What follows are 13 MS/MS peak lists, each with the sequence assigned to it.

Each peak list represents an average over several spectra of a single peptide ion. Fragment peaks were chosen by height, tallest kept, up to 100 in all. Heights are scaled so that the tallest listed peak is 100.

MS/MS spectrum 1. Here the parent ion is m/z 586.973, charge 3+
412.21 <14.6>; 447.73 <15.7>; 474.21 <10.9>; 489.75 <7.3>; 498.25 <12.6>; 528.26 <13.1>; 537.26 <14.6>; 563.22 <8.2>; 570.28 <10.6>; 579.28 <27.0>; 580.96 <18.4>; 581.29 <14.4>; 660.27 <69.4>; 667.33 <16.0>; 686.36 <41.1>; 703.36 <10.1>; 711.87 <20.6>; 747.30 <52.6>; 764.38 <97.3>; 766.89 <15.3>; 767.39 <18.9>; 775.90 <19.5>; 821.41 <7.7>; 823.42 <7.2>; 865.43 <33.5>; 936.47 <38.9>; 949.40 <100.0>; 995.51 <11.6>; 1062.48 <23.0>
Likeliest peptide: AHQHLVHATPYESLR (prob. 99%)
Calculated mass: 1757.8962 Da
Peak identities:
y5: 667.33
y6: 764.38
y7: 865.43
y8: 936.47
y9(2+): 537.26
y12(2+): 711.87
y13(2+): 775.90
b4: 474.21
b6: 686.36
b7: 823.42
b7(2+): 412.21
b8(2+): 447.73
b9: 995.51
b9(2+): 498.25
y9-H2O(2+): 528.26
y12-NH3(2+): 703.36
y13-H2O(2+): 766.89
y13-NH3(2+): 767.39
b5-NH3: 570.28
b9-NH3(2+): 489.75
parent-H2O(3+): 580.96
parent-NH3(3+): 581.29

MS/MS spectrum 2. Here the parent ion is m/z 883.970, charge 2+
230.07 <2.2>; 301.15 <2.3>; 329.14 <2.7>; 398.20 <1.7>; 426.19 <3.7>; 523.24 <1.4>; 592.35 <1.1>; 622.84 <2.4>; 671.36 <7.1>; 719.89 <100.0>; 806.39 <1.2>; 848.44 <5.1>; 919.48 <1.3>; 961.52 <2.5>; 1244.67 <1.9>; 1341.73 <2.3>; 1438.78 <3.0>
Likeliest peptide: DGGVPPPSVLPSFQEIK (prob. 90%)
Calculated mass: 1765.9251 Da
Peak identities:
y7: 848.44
y8: 961.52
y11: 1244.67
y11(2+): 622.84
y12: 1341.73
y12(2+): 671.36
y13: 1438.78
y13(2+): 719.89
b3: 230.07
b4: 329.14
b5: 426.19
b6: 523.24
b9: 806.39
b10: 919.48
a4: 301.15
a5: 398.20

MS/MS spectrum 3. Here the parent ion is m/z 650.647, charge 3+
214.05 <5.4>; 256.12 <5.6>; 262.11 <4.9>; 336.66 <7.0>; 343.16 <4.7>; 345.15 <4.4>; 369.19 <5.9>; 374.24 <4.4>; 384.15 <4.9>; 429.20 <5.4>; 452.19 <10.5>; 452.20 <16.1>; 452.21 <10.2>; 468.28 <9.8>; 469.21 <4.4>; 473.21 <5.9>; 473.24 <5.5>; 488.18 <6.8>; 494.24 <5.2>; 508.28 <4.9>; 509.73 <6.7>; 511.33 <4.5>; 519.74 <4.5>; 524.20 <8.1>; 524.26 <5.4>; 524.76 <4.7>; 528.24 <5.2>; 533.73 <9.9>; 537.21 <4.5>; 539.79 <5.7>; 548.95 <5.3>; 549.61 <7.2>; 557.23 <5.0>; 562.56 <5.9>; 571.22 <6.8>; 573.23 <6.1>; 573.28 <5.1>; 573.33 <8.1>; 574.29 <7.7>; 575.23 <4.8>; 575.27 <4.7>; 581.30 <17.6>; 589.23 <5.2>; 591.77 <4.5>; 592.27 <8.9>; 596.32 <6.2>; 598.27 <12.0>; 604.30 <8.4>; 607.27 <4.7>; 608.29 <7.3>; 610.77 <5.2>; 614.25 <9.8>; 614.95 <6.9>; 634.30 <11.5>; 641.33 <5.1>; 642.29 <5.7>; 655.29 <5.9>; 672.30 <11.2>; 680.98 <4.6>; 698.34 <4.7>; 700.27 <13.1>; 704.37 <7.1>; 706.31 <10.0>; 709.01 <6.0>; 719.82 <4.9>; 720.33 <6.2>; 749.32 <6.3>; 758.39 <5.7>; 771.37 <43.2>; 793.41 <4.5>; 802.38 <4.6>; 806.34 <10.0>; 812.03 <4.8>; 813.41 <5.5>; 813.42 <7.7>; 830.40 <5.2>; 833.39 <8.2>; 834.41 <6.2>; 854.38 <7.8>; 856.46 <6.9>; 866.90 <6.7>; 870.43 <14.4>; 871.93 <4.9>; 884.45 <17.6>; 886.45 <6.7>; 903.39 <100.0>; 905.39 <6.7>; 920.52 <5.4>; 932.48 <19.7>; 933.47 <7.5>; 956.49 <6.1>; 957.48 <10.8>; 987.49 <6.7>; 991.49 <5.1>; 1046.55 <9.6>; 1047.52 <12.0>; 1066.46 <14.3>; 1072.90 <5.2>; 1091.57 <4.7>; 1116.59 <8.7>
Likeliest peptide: AQQIC[Carbamidomethyl]AVLYPGDATEEGK (prob. 90%)
Calculated mass: 1948.9200 Da
Peak identities:
y6: 634.30
y7: 749.32
y8: 806.34
y9: 903.39
y9(2+): 452.21
y10: 1066.46
y10(2+): 533.73
b6: 672.30
b7: 771.37
b8: 884.45
b9: 1047.52
y16-H2O(2+): 866.90
b6-NH3: 655.29
a8: 856.46
int IC[Carbamidomethyl]A: 345.15
int QIC[Carbamidomethyl]A: 473.21

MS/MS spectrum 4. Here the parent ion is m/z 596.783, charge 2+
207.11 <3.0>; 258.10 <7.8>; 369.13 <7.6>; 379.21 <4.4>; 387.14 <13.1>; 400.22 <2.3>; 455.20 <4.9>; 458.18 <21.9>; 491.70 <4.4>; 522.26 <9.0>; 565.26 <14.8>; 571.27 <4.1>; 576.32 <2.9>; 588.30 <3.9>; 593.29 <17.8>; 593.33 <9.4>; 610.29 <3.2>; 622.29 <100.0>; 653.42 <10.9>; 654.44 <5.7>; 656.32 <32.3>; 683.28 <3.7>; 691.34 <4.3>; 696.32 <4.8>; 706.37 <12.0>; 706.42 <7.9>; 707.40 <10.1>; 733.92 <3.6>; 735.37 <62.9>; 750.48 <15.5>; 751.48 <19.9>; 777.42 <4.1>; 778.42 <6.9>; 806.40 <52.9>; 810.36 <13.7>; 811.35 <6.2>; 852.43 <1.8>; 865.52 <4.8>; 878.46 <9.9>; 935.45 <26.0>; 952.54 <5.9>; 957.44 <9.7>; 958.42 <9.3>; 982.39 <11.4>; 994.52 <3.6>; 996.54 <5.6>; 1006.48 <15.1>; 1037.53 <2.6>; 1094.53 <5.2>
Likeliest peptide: DAAEALGGEGFR (prob. 99%)
Calculated mass: 1191.5520 Da
Peak identities:
y3: 379.21
y5: 565.26
y6: 622.29
y7: 735.37
y8: 806.40
y9: 935.45
y10: 1006.48
b3: 258.10
b4: 387.14
b5: 458.18
b6: 571.27
b4-H2O: 369.13

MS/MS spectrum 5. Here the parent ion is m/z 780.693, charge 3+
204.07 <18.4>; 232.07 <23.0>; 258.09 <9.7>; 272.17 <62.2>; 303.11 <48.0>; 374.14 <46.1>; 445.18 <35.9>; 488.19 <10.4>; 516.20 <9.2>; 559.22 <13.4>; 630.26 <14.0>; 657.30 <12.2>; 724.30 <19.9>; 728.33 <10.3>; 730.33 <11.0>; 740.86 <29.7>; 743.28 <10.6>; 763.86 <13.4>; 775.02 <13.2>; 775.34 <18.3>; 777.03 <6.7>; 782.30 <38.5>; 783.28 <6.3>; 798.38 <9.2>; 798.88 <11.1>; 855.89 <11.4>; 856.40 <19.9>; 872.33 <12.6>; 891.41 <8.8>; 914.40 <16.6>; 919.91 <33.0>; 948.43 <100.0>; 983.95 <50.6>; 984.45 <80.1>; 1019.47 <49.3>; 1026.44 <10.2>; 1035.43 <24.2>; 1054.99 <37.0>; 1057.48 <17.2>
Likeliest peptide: C[Carbamidomethyl]AAAAGGADDPVVANNVRDEDPR (prob. 90%)
Calculated mass: 2339.0560 Da
Peak identities:
y2: 272.17
y13(2+): 740.86
y14(2+): 798.38
y15(2+): 855.89
y16(2+): 891.41
y17(2+): 919.91
y18(2+): 948.43
y19(2+): 983.95
y20(2+): 1019.47
y21(2+): 1054.99
b2: 232.07
b3: 303.11
b4: 374.14
b5: 445.18
b7: 559.22
b8: 630.26
b21-NH3(2+): 1026.44
a2: 204.07
parent-NH3(3+): 775.02
int RDED: 516.20
y14(2+) 13C: 798.88
y15(2+) 13C: 856.40
y19(2+) 13C: 984.45

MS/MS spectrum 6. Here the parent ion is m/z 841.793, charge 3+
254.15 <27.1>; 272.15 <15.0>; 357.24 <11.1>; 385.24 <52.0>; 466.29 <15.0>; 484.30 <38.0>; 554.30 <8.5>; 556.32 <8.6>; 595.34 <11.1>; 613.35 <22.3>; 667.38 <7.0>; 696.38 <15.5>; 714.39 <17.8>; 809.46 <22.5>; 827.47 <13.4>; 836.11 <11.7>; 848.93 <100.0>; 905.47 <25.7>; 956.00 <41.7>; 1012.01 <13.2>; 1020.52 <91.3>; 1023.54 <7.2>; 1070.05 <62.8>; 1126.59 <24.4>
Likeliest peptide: ATVLVETLPAVFQMNEILHELR (prob. 90%)
Calculated mass: 2522.3567 Da
Protein: Malate synthase, glyoxysomal (LIP, P49081)
Protein's organism: Zea mays
Peak identities:
y4: 554.30
y5: 667.38
y8: 1023.54
y14(2+): 848.93
y15(2+): 905.47
y16(2+): 956.00
y17(2+): 1020.52
y18(2+): 1070.05
y19(2+): 1126.59
b3: 272.15
b4: 385.24
b5: 484.30
b6: 613.35
b7: 714.39
b8: 827.47
y17-NH3(2+): 1012.01
b3-H2O: 254.15
b5-H2O: 466.29
b6-H2O: 595.34
b7-H2O: 696.38
b8-H2O: 809.46
a4: 357.24
parent-NH3(3+): 836.11

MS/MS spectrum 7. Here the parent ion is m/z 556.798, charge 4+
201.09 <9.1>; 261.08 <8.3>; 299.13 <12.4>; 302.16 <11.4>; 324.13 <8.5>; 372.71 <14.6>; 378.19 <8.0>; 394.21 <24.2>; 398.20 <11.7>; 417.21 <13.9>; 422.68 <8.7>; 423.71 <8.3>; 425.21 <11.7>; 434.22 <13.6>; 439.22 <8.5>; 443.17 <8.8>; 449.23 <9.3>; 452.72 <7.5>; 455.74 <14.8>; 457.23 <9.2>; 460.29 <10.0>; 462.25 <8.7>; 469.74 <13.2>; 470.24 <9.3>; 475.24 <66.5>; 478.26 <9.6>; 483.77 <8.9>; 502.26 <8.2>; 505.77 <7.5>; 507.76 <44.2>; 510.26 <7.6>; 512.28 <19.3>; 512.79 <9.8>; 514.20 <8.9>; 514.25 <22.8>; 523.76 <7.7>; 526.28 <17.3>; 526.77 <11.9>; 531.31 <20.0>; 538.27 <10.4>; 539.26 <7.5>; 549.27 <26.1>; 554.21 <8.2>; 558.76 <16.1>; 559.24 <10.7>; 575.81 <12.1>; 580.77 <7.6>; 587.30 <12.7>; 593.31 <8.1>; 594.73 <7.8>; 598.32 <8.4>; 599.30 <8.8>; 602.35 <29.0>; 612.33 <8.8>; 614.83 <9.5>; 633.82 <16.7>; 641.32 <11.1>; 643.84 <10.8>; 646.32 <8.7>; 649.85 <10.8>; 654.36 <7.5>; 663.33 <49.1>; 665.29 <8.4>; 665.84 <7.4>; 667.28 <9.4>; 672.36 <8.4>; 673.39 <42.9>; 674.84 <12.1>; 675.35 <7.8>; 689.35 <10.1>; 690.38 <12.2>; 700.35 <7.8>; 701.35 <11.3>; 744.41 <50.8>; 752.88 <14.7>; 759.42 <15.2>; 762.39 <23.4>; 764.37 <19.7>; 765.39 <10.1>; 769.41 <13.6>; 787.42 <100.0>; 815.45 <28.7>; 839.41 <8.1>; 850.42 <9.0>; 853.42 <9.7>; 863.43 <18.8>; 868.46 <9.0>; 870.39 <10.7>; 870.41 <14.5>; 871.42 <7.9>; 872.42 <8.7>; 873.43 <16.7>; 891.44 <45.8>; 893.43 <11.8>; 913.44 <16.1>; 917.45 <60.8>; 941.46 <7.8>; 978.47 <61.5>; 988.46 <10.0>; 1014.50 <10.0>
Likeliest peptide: ANAHKPTFALVDTAPSKPSSGK (prob. 90%)
Calculated mass: 2223.1648 Da
Peak identities:
y4: 378.19
y5: 475.24
y7: 690.38
y8: 787.42
y8(2+): 394.21
y12(2+): 587.30
y13(2+): 643.84
y15(2+): 752.88
y15(3+): 502.26
b8(2+): 434.22
b9(2+): 469.74
b10(2+): 526.28
b11(2+): 575.81
b15(3+): 512.28
y5-H2O: 457.23
y7-H2O: 672.36
y8-H2O: 769.41
b8-NH3: 850.42
b8-H2O(2+): 425.21
b13-H2O(2+): 674.84
int PTFA: 417.21

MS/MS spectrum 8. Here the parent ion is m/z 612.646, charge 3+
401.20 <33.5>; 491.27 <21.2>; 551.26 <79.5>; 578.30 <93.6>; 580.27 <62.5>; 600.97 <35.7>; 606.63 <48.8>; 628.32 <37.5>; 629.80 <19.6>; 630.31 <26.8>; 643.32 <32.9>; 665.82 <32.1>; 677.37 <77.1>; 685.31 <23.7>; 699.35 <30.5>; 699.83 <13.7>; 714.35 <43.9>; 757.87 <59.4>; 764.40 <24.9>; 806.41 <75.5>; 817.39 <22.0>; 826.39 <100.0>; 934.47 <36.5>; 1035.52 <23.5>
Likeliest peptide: AIHSPHASTQEVSASVSK (prob. 99%)
Calculated mass: 1834.9173 Da
Peak identities:
y5: 491.27
y6: 578.30
y7: 677.37
y8: 806.41
y9: 934.47
y10: 1035.52
y13(2+): 665.82
y15(2+): 757.87
y16(2+): 826.39
y16(3+): 551.26
b6: 643.32
b7: 714.35
b8(2+): 401.20
b11(2+): 580.27
b12(2+): 629.80
y16-H2O(2+): 817.39
b14-H2O(2+): 699.83
parent-H2O(3+): 606.63
b12(2+) 13C: 630.31

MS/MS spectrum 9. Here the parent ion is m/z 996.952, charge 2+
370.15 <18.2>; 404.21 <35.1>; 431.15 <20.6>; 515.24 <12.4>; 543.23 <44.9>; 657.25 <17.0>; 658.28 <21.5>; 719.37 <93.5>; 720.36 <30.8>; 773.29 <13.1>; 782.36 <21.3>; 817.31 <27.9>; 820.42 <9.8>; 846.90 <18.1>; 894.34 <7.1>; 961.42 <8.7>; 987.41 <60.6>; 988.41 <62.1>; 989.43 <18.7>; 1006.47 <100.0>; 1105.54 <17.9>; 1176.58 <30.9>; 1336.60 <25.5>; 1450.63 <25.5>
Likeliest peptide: DGEQLGGC[Carbamidomethyl]AVGETPFAAGEK (prob. 90%)
Calculated mass: 1991.8895 Da
Peak identities:
y4: 404.21
y7: 719.37
y8: 820.42
y10: 1006.47
y11: 1105.54
y12: 1176.58
y13: 1336.60
y15: 1450.63
y16(2+): 782.36
b5: 543.23
b7: 657.25
b8: 817.31
b10: 987.41
y10-NH3: 989.43
a5: 515.24
parent-NH3(2+): 988.41
y7 13C: 720.36

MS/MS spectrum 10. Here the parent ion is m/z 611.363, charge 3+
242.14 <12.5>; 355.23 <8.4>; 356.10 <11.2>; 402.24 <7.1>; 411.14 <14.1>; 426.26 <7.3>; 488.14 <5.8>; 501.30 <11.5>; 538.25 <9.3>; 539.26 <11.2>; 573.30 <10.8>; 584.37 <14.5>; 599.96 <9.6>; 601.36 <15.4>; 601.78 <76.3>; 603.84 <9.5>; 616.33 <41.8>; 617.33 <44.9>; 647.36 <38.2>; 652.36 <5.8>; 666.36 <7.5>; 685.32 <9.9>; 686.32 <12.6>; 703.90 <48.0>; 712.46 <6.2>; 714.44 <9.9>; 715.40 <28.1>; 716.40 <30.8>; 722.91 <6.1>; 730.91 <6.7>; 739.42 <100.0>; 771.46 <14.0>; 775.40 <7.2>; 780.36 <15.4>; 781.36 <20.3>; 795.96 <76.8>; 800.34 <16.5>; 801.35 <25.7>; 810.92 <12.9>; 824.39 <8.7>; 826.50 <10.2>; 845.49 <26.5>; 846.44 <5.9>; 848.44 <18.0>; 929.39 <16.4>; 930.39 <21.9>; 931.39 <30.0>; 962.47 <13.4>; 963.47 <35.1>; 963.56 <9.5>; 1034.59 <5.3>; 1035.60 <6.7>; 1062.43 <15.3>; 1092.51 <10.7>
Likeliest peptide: AAVLALSTAAHNKPNLIK (prob. 99%)
Calculated mass: 1831.0680 Da
Peak identities:
y5: 584.37
y6: 712.46
y7: 826.50
y8: 963.56
y9: 1034.59
y11(2+): 603.84
y12(2+): 647.36
y13(2+): 703.90
y14(2+): 739.42
y15(2+): 795.96
y16(2+): 845.49
b3: 242.14
b4: 355.23
b5: 426.26
y14-NH3(2+): 730.91
b13-NH3(2+): 616.33
y9 13C: 1035.60

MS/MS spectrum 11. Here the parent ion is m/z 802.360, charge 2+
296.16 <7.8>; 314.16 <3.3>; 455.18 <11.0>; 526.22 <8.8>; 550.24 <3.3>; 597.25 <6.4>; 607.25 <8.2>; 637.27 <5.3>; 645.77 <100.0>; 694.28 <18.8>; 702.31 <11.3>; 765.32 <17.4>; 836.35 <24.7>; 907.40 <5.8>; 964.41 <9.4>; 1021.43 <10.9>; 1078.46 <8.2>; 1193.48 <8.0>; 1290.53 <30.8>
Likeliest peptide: [Acetyl]-ASLPN[Deamidated]GGGAAASGSC[Carbamidomethyl]GAR (prob. 99%)
Calculated mass: 1602.7056 Da
Peak identities:
y5: 550.24
y6: 607.25
y7: 694.28
y8: 765.32
y9: 836.35
y10: 907.40
y11: 964.41
y12: 1021.43
y13: 1078.46
y14: 1193.48
y15: 1290.53
y15(2+): 645.77
y16(2+): 702.31
b3: 314.16
b3-H2O: 296.16
int PN[Deamidated]GGGA: 455.18

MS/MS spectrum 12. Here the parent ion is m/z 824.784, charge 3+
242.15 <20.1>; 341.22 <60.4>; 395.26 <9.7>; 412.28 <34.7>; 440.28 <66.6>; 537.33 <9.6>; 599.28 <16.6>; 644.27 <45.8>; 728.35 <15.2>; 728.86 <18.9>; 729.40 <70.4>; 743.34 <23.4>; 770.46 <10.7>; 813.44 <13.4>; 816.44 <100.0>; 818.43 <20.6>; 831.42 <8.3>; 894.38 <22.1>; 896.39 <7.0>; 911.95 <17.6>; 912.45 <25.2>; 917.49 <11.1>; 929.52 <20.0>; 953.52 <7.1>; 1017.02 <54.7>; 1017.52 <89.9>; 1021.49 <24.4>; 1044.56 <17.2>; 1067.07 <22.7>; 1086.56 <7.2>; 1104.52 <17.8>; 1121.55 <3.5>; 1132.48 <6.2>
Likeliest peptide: AGIVVPLPSGVYFQDLSGSEPVLK (prob. 90%)
Calculated mass: 2471.3312 Da
Peak identities:
y7: 729.40
y8: 816.44
y9: 929.52
y10: 1044.56
y17(2+): 911.95
y19(2+): 1017.02
b3: 242.15
b4: 341.22
b5: 440.28
b6: 537.33
a5: 412.28
y17(2+) 13C: 912.45
y19(2+) 13C: 1017.52

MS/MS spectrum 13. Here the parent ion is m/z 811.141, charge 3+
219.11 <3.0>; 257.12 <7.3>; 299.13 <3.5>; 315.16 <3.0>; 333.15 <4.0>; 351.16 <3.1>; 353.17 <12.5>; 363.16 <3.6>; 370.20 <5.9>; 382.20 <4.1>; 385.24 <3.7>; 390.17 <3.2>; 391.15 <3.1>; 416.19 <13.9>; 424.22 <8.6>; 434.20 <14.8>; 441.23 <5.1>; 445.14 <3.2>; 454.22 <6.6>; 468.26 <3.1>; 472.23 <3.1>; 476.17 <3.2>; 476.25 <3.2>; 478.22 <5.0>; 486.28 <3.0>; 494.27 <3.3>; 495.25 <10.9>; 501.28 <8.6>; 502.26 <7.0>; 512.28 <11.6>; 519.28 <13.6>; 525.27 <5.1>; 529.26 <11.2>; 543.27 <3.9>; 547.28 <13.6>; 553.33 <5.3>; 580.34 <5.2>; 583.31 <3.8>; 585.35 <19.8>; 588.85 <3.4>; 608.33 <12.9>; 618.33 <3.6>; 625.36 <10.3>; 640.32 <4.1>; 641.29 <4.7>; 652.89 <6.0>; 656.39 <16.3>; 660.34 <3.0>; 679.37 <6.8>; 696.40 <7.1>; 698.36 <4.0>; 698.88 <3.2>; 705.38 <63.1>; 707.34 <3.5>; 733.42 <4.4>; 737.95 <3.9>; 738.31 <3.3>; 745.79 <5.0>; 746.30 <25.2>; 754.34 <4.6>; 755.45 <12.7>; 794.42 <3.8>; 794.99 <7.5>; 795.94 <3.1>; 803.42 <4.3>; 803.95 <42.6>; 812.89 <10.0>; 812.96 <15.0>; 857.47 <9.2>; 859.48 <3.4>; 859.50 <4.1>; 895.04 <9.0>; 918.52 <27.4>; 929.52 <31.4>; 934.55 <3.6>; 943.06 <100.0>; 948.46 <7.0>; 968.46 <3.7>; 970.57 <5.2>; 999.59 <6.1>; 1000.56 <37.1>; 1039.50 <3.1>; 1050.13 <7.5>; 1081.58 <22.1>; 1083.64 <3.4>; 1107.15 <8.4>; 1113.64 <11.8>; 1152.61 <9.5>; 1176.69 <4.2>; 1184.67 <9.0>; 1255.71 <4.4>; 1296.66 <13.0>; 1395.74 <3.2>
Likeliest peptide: AFNTLPAELGIKPGLVSHNVLLK (prob. 90%)
Calculated mass: 2430.3999 Da
Peak identities:
y11: 1176.69
y11(2+): 588.85
y12(2+): 652.89
y14(2+): 737.95
y18(2+): 943.06
y19(2+): 999.59
y20(2+): 1050.13
y21(2+): 1107.15
b2: 219.11
b3: 333.15
b4: 434.20
b5: 547.28
b12: 1255.71
b14(2+): 705.38
y11-NH3(2+): 580.34
y18-NH3(2+): 934.55
b4-H2O: 416.19
b5-H2O: 529.26
a5: 519.28
int FNT: 363.16

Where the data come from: This one is from Zea mays. Fragmentation method: CID.